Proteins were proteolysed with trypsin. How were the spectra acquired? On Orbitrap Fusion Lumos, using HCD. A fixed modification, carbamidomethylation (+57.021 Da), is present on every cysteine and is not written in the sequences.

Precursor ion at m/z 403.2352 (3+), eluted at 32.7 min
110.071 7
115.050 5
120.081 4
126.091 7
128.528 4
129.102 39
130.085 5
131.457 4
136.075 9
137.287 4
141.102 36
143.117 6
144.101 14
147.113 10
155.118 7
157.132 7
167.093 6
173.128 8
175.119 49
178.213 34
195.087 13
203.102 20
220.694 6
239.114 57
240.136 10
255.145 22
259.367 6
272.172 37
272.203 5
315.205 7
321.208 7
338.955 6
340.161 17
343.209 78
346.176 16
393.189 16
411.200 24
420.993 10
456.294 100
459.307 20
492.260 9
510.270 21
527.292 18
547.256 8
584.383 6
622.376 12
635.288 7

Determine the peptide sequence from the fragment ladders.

Precursor record: m/z 403.2352 | charge 3+ | neutral mass 1206.684 Da.

The y series is read from the C-terminus and starts from water plus a proton (19.018):
y1 175.119: +156.101 = R
y2 272.172: +97.053 = P
y3 343.209: +71.037 = A
y4 456.294: +113.085 = L/I
End of the y ladder to MH+: 751.40 = a gap that this step does not resolve

Reading from the N-terminal end, the b series starts at a proton (1.007):
b2 239.114: +238.107 = tentatively H + T, order unknown
b3 340.161: +101.047 = T
b4 411.200: +71.039 = A
b5 510.270: +99.070 = V

The complement of y 456.294 lies 242.13 from b 510.270: tentatively E + L/I, or K + N, order unknown

These steps get as far as [238.107]TAV[242.13]LAPR, leaving the gaps open. L = Leu or Ile.

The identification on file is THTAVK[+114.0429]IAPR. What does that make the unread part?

238.107 = TH (calculated 238.107)
242.13 = K[+114.0429] (calculated 242.138)
Peptide mass: 1206.683 Da (calculated).

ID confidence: 0.99
Annotated peaks: y(4) (456.294) | y(3) (343.209) | b(2) (239.114) | y(1) (175.119) | y(2) (272.172) | b(4) (411.200) | y(2)-17 (255.145) | b(5) (510.270) | b(3) (340.161) | b(4)-18 (393.189) | b(5)-18 (492.260) | immonium H (110.071)